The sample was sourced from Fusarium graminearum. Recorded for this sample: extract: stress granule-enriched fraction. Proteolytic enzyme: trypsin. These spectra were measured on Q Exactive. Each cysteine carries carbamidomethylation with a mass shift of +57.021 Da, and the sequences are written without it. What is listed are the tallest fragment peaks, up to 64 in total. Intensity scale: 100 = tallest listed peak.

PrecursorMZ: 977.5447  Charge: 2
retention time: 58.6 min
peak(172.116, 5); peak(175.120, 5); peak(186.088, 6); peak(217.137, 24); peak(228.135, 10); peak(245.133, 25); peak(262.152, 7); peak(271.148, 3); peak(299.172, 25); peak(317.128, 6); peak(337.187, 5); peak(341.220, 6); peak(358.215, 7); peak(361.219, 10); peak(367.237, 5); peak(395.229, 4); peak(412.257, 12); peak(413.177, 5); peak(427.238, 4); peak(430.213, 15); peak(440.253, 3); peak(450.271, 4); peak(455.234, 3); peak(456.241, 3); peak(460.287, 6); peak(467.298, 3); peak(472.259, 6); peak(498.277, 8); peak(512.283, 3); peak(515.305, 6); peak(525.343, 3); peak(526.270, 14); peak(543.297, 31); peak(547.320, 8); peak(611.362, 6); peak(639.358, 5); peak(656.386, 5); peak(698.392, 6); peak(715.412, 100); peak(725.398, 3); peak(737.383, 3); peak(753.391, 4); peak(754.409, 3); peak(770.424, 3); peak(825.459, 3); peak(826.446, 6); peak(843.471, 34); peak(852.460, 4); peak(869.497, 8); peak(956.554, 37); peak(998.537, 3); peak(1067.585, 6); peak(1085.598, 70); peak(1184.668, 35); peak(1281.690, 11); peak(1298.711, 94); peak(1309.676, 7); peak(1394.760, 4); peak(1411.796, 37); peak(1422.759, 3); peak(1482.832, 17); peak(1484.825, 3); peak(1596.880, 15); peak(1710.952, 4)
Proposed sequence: MLLNAINVELQPASVVSR (99%)
Modifications: none
Error: +1.6 ppm
Matched intensity: 86%
Bonds covered: 15 of 17
Taxon: Gibberella zeae
Residues whose order the peaks leave open: M1-L2, P12-A13
Peak labels: {"y7": 715.412, "y12": 1298.711, "y10": 1085.598, "y9": 956.554, "y13": 1411.796, "y11": 1184.668, "y8": 843.471, "b5": 543.297, "b2": 245.133, "int LNA": 299.172, "a2": 217.137, "y14": 1482.832, "y15": 1596.880, "b5-NH3": 526.270, "int LLNA": 412.257, "y12-NH3": 1281.690, "int LN": 228.135, "y3": 361.219, "y5": 547.320, "b8": 869.497, "y2": 262.152, "b3": 358.215, "int NA": 186.088, "int LLN": 341.220, "a5": 515.305, "y7-NH3": 698.392, "y4": 460.287, "b4": 472.259, "y8-NH3": 826.446, "y10-H2O": 1067.585, "b6-NH3": 639.358, "y1": 175.120, "b6": 656.386, "b7-NH3": 753.391, "b8-NH3": 852.460, "y13-NH3": 1394.760, "b4-NH3": 455.234, "b9": 998.537, "y8-H2O": 825.459, "b7": 770.424}